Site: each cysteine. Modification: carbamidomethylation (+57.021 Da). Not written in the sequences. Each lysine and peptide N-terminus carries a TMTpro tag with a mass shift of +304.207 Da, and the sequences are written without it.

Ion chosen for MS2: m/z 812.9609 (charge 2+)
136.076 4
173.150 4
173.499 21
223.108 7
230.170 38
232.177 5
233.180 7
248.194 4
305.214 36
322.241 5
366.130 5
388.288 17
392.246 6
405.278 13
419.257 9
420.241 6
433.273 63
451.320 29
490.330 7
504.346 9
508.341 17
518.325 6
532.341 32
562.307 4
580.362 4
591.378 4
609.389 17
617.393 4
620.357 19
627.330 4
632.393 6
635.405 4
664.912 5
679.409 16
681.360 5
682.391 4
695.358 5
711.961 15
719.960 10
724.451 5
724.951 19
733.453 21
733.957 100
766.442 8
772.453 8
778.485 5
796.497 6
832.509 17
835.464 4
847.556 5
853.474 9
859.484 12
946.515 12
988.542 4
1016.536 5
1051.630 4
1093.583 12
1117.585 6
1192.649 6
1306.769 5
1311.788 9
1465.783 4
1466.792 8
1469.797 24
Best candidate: QVFSSYTGK
Estimated probability: 99%
Also possible: nothing close
Modified residues: only the fixed ones | Error: -2.8 ppm | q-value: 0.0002 | From protein: Receptor-type tyrosine-protein phosphatase zeta (Ptprz1, Q62656) | Residues: 295-303 | Organism: Rattus norvegicus | Measured neutral mass: 1623.907 Da | Stretches of unproven order: none
Labelled peaks: 433.273 [b1]; 305.214 [tag ion]; 532.341 [b2]; 451.320 [y1]; 609.389 [y3]; 508.341 [y2]; 679.409 [b3]; 405.278 [a1]; 859.484 [y5]; 946.515 [y6]; 1093.583 [y7]; 504.346 [a2]; 853.474 [b5]; 766.442 [b4]; 772.453 [y4]; 490.330 [y2-H2O]; 1192.649 [y8]; 1117.585 [b7]; 1016.536 [b6]; 136.076 [Imm-Y]; 591.378 [y3-H2O]; 835.464 [b5-H2O]; 988.542 [a6]

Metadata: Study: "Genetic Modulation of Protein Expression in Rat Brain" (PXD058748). Species sampled: Rattus norvegicus. Experimental condition: material: whole brain. The digest was prepared with trypsin. These are HCD spectra acquired on Orbitrap Fusion.